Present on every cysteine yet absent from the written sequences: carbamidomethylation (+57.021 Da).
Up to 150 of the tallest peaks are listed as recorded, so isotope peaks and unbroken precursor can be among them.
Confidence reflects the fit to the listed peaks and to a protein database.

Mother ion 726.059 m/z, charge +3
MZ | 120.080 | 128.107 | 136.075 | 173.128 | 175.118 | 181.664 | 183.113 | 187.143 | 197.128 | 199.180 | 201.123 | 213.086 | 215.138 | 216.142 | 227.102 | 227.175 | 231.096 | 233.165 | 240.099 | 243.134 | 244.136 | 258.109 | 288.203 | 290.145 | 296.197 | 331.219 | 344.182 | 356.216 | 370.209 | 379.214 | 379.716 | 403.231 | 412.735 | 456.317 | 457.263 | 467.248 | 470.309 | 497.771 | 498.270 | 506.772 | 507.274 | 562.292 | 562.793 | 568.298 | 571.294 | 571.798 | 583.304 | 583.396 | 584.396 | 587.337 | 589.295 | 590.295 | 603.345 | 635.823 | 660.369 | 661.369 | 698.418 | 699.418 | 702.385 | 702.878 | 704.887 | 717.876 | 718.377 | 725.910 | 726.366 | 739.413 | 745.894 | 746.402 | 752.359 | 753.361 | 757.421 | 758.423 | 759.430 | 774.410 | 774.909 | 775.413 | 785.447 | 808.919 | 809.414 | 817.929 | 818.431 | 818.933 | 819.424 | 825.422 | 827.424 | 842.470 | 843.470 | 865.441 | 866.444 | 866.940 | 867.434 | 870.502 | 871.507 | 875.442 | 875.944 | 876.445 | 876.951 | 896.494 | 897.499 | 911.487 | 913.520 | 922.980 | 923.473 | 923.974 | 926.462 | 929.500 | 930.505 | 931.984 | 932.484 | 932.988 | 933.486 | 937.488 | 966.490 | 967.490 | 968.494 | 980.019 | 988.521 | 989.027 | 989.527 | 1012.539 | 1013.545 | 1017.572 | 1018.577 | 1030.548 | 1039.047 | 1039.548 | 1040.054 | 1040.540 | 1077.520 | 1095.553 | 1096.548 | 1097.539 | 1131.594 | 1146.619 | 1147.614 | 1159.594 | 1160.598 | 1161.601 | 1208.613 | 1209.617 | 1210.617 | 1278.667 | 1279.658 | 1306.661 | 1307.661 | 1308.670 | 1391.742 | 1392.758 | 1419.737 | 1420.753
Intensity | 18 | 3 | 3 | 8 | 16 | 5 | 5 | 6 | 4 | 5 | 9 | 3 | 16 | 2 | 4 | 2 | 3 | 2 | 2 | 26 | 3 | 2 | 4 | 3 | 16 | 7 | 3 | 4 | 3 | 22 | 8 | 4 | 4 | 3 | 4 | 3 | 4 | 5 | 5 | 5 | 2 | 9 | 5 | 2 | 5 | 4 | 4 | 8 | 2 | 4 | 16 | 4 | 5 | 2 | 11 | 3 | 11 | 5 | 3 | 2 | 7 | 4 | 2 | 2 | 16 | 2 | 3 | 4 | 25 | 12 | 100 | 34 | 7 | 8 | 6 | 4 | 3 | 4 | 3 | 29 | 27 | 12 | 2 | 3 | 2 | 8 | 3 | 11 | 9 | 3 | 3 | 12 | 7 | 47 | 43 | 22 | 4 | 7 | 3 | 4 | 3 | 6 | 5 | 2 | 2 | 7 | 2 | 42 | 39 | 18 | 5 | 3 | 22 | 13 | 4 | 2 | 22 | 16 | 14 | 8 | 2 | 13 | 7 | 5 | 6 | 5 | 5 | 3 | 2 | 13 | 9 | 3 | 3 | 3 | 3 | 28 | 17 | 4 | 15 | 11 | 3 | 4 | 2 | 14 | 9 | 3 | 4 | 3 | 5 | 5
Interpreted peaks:
  120.080 b2-NH3 2+
  175.118 y1
  290.145 y2
  370.209 y7-H2O 2+
  379.214 y7 2+
  379.716 y7 2+ isotope
  403.231 y3
  412.735 b8-H2O 2+
  470.309 b4
  506.772 b10-H2O 2+
  507.274 b10-H2O 2+ isotope
  571.294 b11-H2O 2+
  571.798 b11-H2O 2+ isotope
  583.304 PGSLID internal
  583.396 b5
  584.396 b5 isotope
  603.345 y5
  660.369 y6
  661.369 y6 isotope
  698.418 b6
  699.418 b6 isotope
  739.413 y7-H2O
  757.421 y7
  758.423 y7 isotope
  759.430 y7 2nd isotope
  785.447 b7
  842.470 b8
  843.470 b8 isotope
  870.502 y8
  871.507 y8 isotope
  911.487 b9-H2O
  929.500 b9
  930.505 b9 isotope
  1012.539 b10-H2O
  1013.545 b10-H2O isotope
  1017.572 y9
  1018.577 y9 isotope
  1030.548 b10
  1131.594 a11
  1146.619 y10
  1147.614 y10 isotope
  1159.594 b11
  1160.598 b11 isotope
  1161.601 b11 2nd isotope
  1278.667 a12
  1306.661 b12
  1307.661 b12 isotope
  1308.670 b12 2nd isotope
  1391.742 a13
  1419.737 b13
Rank 1: RVTIIDSGSTEFLPGSLIDR
Probability: 99%
Mods: none
Theoretical neutral mass: 2175.1535 Da
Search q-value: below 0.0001
Protein: DNA-directed RNA polymerase subunit beta' (rpoC, P9WGY7)
Species: Mycobacterium tuberculosis
Neutral mass: 2175.155 Da

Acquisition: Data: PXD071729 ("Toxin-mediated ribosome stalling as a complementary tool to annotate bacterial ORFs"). Sampled organism(s): Mycobacterium tuberculosis H37Rv. The digesting enzyme was trypsin. The data come from Orbitrap Eclipse.